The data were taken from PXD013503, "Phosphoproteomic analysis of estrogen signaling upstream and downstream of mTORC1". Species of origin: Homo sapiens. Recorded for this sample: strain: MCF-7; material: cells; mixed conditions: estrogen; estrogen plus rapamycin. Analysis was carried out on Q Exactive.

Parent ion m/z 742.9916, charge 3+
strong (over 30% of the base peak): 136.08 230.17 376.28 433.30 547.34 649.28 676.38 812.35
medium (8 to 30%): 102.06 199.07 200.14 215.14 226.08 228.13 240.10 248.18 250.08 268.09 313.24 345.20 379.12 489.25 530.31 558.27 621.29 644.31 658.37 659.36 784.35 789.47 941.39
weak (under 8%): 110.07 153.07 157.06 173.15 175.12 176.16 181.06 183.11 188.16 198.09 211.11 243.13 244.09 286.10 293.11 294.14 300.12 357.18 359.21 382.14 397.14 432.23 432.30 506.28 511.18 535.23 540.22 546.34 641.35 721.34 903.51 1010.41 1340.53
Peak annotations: 102.06 = E immonium, 136.08 = Y immonium, 200.14 = int(NL-CO), 215.14 = int(LE-CO), 226.08 = int(EN-H2O), 228.13 = int(NL), 230.17 = cleaved tag, 243.13 = int(LE), 244.09 = int(EN), 293.11 = int(YE), 345.20 = b1, 357.18 = int(ENL), 376.28 = y1, 432.23 = b2, 433.30 = y2, 489.25 = b3, 530.31 = y3-NH3, 547.34 = y3, 621.29 = a4, 649.28 = b4, 658.37 = y4-H2O, 659.36 = y4-NH3, 676.38 = y4, 784.35 = a5, 789.47 = y5, 812.35 = b5, 903.51 = y6, 941.39 = b6, 1010.41 = b7-H3PO4, 1340.53 = b10-H3PO4
Candidates, best first:
1. [TMT6plex]-DSGC[Carbamidomethyl]YES[Phospho]SENLENGK[TMT6plex], probability 55%
2. [TMT6plex]-DSGC[Carbamidomethyl]YESS[Phospho]ENLENGK[TMT6plex], probability 40%
The site of the modification is ambiguous.
Protein match: SAM and SH3 domain-containing protein 1 (SASH1, O94885)
Taxon: Homo sapiens
Precursor neutral mass: 2225.953 Da